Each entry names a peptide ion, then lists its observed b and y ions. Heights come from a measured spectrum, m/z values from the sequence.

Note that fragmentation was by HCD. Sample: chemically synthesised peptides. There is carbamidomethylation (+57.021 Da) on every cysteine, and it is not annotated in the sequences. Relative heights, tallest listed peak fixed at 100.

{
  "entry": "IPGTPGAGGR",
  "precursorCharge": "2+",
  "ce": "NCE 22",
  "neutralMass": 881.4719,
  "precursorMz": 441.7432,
  "mzs": [211.144, 257.640, 369.213, 385.201, 514.273, 615.321, 672.342, 769.395],
  "intensities": [5, 3, 12, 100, 26, 1, 13, 7],
  "ann": ["b_2", "y_6++", "b_4", "y_9++", "y_6", "y_7", "y_8", "y_9"]
}

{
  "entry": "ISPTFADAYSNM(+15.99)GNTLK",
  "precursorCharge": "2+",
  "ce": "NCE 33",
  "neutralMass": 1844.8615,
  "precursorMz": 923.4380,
  "mzs": [147.113, 201.123, 260.197, 361.245, 399.224, 475.287, 532.309, 546.292, 679.344, 793.387, 823.380, 880.419, 1043.483, 1114.520, 1167.532, 1229.547, 1300.584, 1447.652],
  "intensities": [50, 31, 21, 17, 9, 12, 35, 7, 28, 20, 34, 88, 90, 64, 12, 100, 76, 49],
  "ann": ["y_1", "b_2", "y_2", "y_3", "b_4", "y_4", "y_5", "b_5", "y_6", "y_7", "y_15++", "y_8", "y_9", "y_10", "b_11", "y_11", "y_12", "y_13"]
}

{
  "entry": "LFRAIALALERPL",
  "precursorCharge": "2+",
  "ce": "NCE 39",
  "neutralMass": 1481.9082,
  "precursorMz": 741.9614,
  "mzs": [132.102, 229.155, 261.160, 385.256, 417.261, 488.298, 611.885, 627.382, 627.888, 672.419, 685.419, 698.420, 785.503, 811.504, 856.540, 882.541, 969.624, 995.625, 1066.662, 1098.667],
  "intensities": [26, 53, 100, 11, 26, 5, 3, 7, 24, 8, 34, 9, 9, 8, 16, 25, 7, 12, 19, 9],
  "ann": ["y_1", "y_2", "b_2", "y_3", "b_3", "b_4", "y_11++", "y_5", "b_11++", "b_6", "y_12++", "y_6", "b_7", "y_7", "b_8", "y_8", "b_9", "y_9", "y_10", "b_10"]
}

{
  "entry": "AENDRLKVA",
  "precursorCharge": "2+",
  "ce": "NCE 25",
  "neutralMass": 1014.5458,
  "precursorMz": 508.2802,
  "mzs": [189.123, 201.087, 317.218, 408.240, 414.222, 430.157, 463.756, 472.762, 586.258, 586.404, 699.342, 701.430, 815.473, 827.437],
  "intensities": [19, 12, 3, 9, 21, 3, 100, 12, 2, 3, 7, 2, 9, 28],
  "ann": ["y_2", "b_2", "y_3", "y_7++", "b_7++", "b_4", "b_8++", "y_8++", "b_5", "y_5", "b_6", "y_6", "y_7", "b_7"]
}

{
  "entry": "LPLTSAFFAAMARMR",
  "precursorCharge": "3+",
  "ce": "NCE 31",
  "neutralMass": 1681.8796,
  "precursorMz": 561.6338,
  "mzs": [175.119, 211.144, 324.228, 425.276, 477.244, 550.778, 586.297, 629.813, 680.337, 736.879, 785.405],
  "intensities": [3, 22, 2, 2, 2, 6, 8, 31, 100, 70, 34],
  "ann": ["y_1", "b_2", "b_3", "b_4", "y_8++", "y_9++", "y_10++", "y_11++", "y_12++", "y_13++", "y_14++"]
}

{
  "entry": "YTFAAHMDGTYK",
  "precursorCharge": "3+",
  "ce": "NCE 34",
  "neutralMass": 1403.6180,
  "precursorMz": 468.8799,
  "mzs": [147.113, 265.118, 310.176, 411.224, 426.189, 461.708, 468.245, 497.227, 570.761, 583.272, 621.285, 714.313, 851.372, 922.409, 993.446],
  "intensities": [90, 25, 46, 7, 91, 36, 53, 47, 36, 47, 8, 100, 70, 44, 55],
  "ann": ["y_1", "b_2", "y_2", "y_3", "y_7++", "y_8++", "y_4", "y_9++", "y_10++", "y_5", "y_11++", "y_6", "y_7", "y_8", "y_9"]
}

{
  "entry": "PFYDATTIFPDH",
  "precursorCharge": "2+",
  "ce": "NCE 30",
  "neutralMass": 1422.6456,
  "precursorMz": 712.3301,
  "mzs": [156.077, 245.128, 271.104, 368.156, 408.192, 515.225, 523.219, 594.256, 628.309, 729.357, 796.351, 830.404, 901.441, 1016.468, 1179.532, 1326.600],
  "intensities": [38, 67, 13, 100, 12, 54, 24, 8, 7, 14, 4, 15, 12, 18, 33, 8],
  "ann": ["y_1", "b_2", "y_2", "y_3", "b_3", "y_4", "b_4", "b_5", "y_5", "y_6", "b_7", "y_7", "y_8", "y_9", "y_10", "y_11"]
}

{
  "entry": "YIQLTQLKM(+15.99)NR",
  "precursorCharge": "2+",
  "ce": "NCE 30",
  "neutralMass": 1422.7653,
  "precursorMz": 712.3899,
  "mzs": [175.119, 277.155, 289.162, 405.213, 436.197, 453.745, 510.287, 518.297, 564.292, 574.316, 619.345, 630.858, 677.376, 747.404, 805.435, 860.488, 906.483, 1019.567, 1147.625],
  "intensities": [9, 40, 9, 93, 23, 12, 18, 14, 34, 96, 18, 30, 31, 6, 44, 8, 100, 65, 53],
  "ann": ["y_1", "b_2", "y_2", "b_3", "y_3", "y_7++", "y_8++", "b_4", "y_4", "y_9++", "b_5", "y_10++", "y_5", "b_6", "y_6", "b_7", "y_7", "y_8", "y_9"]
}

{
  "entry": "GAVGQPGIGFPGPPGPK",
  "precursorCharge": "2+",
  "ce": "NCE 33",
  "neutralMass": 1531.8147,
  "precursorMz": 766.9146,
  "mzs": [129.066, 147.113, 228.134, 244.166, 301.187, 398.240, 495.293, 649.367, 1305.695],
  "intensities": [3, 15, 100, 8, 7, 30, 10, 4, 25],
  "ann": ["b_2", "y_1", "b_3", "y_2", "y_3", "y_4", "y_5", "y_7", "y_14"]
}

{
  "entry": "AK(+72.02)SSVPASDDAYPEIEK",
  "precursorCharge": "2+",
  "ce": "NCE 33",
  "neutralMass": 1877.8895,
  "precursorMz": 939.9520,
  "mzs": [147.113, 272.160, 276.155, 359.193, 389.239, 446.225, 540.248, 615.335, 713.383, 778.398, 849.435, 964.462, 1334.611],
  "intensities": [21, 100, 7, 49, 7, 12, 10, 93, 8, 14, 13, 8, 45],
  "ann": ["y_1", "b_2", "y_2", "b_3", "y_3", "b_4", "y_9++", "y_5", "b_7", "y_6", "y_7", "y_8", "y_12"]
}

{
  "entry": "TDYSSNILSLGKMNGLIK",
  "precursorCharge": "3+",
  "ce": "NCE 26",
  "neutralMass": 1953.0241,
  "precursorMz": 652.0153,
  "mzs": [147.113, 217.082, 260.197, 380.145, 467.177, 530.813, 587.355, 640.330, 643.897, 675.386, 700.918, 744.434, 787.950, 803.481, 860.502, 869.482, 926.995, 973.586, 1060.618, 1173.702],
  "intensities": [6, 46, 3, 8, 3, 3, 6, 3, 6, 2, 7, 29, 68, 2, 20, 100, 17, 3, 9, 5],
  "ann": ["y_1", "b_2", "y_2", "b_3", "b_4", "y_10++", "y_11++", "b_12++", "y_12++", "y_6", "y_13++", "y_14++", "y_15++", "y_7", "y_8", "y_16++", "y_17++", "y_9", "y_10", "y_11"]
}

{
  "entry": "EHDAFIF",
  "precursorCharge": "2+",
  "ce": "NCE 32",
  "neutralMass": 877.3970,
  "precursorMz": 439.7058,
  "mzs": [166.086, 267.109, 382.136, 453.173, 600.241, 713.325],
  "intensities": [100, 23, 28, 64, 56, 5],
  "ann": ["y_1", "b_2", "b_3", "b_4", "b_5", "b_6"]
}

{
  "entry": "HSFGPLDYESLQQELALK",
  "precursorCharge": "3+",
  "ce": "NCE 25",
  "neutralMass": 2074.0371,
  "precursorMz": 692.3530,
  "mzs": [147.113, 225.098, 260.197, 263.624, 320.166, 331.234, 351.213, 372.167, 377.680, 415.243, 429.188, 444.318, 459.211, 471.785, 515.301, 523.733, 526.241, 567.249, 573.361, 579.822, 623.791, 639.325, 661.354, 687.820, 701.419, 751.849, 754.352, 816.370, 829.478, 872.912, 908.431, 917.415, 942.562, 964.973, 1029.594, 1046.458, 1133.490, 1158.636, 1246.574, 1321.700, 1374.632, 1436.727],
  "intensities": [32, 4, 22, 11, 4, 37, 2, 3, 12, 10, 12, 15, 12, 9, 8, 13, 2, 13, 21, 3, 2, 29, 5, 3, 49, 7, 100, 22, 71, 6, 12, 18, 21, 1, 59, 33, 20, 16, 11, 3, 6, 1],
  "ann": ["y_1", "b_2", "y_2", "b_5++", "b_6++", "y_3", "y_6++", "b_3", "b_7++", "y_7++", "b_4", "y_4", "b_8++", "y_8++", "y_9++", "b_9++", "b_5", "b_10++", "y_5", "y_10++", "b_11++", "b_6", "y_11++", "b_12++", "y_6", "b_13++", "b_7", "b_14++", "y_7", "b_15++", "b_16++", "b_8", "y_8", "b_17++", "y_9", "b_9", "b_10", "y_10", "b_11", "y_11", "b_12", "y_12"]
}